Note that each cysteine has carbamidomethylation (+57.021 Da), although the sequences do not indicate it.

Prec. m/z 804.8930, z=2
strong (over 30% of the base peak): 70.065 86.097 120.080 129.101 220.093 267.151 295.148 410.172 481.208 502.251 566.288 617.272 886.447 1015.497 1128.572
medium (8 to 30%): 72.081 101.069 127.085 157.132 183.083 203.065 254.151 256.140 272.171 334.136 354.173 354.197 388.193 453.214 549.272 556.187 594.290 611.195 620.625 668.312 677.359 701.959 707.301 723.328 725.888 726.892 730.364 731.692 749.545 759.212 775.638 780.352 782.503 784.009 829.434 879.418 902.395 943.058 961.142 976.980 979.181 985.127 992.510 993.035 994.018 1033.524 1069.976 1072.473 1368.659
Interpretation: FFDALEGVIDPEEK
Match confidence: 0.99
Chemical formula: C74H109N15O25 | Precursor mass error: -0.3 ppm | Matched intensity: 54% | Backbone bonds with an ion: 9 of 13 | Protein: GMP synthase [glutamine-hydrolyzing] subunit B (guaA, I3R7W0) | Location: 86-99 | Protein's organism: Haloferax mediterranei | Observed mass: 1607.771 Da
Ions assigned: a2 at 267.151, y4 at 502.251, y9 at 1015.497, b3 at 410.172, y8 at 886.447, imm P at 70.065, y1-H2O at 129.101, b2 at 295.148, y5 at 617.272, imm L/I at 86.097, b4 at 481.208, y10 at 1128.572, imm F at 120.080, b6 at 723.328, imm V at 72.081, b9 at 992.510, y6 at 730.364, b7 at 780.352, b5 at 594.290, y7 at 829.434, a4 at 453.214, b8 at 879.418

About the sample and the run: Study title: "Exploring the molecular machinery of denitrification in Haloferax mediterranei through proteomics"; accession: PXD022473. The sample under study is from Haloferax mediterranei ATCC 33500. The peptides come from proteins digested with trypsin. Frag. method: CID.